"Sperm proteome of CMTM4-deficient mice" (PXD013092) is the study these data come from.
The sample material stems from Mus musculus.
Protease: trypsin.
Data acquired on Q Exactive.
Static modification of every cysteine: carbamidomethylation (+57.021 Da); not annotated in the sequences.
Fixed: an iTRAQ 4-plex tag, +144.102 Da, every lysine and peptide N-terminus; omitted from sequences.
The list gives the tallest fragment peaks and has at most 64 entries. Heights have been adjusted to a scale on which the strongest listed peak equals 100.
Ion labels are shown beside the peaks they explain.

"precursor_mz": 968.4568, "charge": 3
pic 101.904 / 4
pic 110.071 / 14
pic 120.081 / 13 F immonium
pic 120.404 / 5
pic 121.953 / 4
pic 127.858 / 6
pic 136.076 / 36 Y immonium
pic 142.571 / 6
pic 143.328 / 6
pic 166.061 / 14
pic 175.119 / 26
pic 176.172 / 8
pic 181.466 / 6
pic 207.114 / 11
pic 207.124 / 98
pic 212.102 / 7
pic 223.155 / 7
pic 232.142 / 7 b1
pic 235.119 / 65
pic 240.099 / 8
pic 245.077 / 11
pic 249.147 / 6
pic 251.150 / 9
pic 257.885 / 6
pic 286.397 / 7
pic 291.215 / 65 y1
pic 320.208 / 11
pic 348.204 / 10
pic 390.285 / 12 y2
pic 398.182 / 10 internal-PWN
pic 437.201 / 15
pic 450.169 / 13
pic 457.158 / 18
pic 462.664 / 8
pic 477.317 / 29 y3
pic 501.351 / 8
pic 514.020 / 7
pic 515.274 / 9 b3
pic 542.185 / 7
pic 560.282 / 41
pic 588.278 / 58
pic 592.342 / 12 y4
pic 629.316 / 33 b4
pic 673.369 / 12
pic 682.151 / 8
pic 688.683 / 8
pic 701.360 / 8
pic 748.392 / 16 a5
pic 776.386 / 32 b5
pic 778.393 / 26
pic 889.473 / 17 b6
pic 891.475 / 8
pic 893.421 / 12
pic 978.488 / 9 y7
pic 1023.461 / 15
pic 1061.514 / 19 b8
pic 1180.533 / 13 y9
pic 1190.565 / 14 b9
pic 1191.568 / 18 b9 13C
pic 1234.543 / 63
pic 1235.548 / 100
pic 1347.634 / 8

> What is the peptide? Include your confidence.
SPWNFLGDELYEQSDEEQDSVK [0.99]

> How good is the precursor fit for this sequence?
The deviation from the calculated m/z of 968.4536 is +3.3 ppm.

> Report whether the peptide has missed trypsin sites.
No, none.

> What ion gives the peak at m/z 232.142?
Identity of m/z 232.142: b1 - the first residue (S), charge 1+.